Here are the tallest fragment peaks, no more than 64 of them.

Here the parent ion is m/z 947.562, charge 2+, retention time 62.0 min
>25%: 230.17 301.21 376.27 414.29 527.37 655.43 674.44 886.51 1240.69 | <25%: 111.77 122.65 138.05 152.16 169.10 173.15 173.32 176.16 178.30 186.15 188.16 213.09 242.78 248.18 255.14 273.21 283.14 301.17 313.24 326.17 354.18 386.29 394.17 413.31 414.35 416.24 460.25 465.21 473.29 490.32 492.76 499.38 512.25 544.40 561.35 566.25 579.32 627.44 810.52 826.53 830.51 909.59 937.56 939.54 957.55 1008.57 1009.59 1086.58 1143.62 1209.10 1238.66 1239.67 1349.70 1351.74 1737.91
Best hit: (+229.16)-ALLQPGQAPDIANK(+229.16)
Probability correct: 0.99
Modified residues: a TMT 6/10/11-plex tag on the N-terminus and a TMT 6/10/11-plex tag on K14 | Calculated mass: 1893.1089 Da | Matched intensity: 78% | Bonds covered: 10 of 13 | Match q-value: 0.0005 | Protein match: Protein phosphatase Slingshot homolog 2 (Ssh2, Q5SW75) | Protein's organism: Mus musculus | Order not fixed by the main ion series: P5-Q7, P9-D10
Identified fragments: int AP = 169.10; int PD = 213.09; whole tag = 230.17; a1+ = 273.21; int QPG = 283.14; b1+ = 301.21; int PDI = 326.17; int PGQA = 354.18; y1+ = 376.27; a2+ = 386.29; b2+ = 414.29; y2-NH3+ = 473.29; y2+ = 490.32; a3+ = 499.38; b3+ = 527.37; y3+ = 561.35; int PGQAPD = 566.25; a4+ = 627.44; b4+ = 655.43; y4+ = 674.44; y6+ = 886.51; b7+ = 937.56; y7-H2O+ = 939.54; y7+ = 957.55; y10+ = 1239.67

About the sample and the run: Organisms in this study: Homo sapiens and Mus musculus. Sample details: method: TMT isobaric labelling, high pH reversed-phase fractionation, nanoLC-MS/MS DDA; fraction: fraction 3. Protease used: trypsin. Fragmentation = HCD.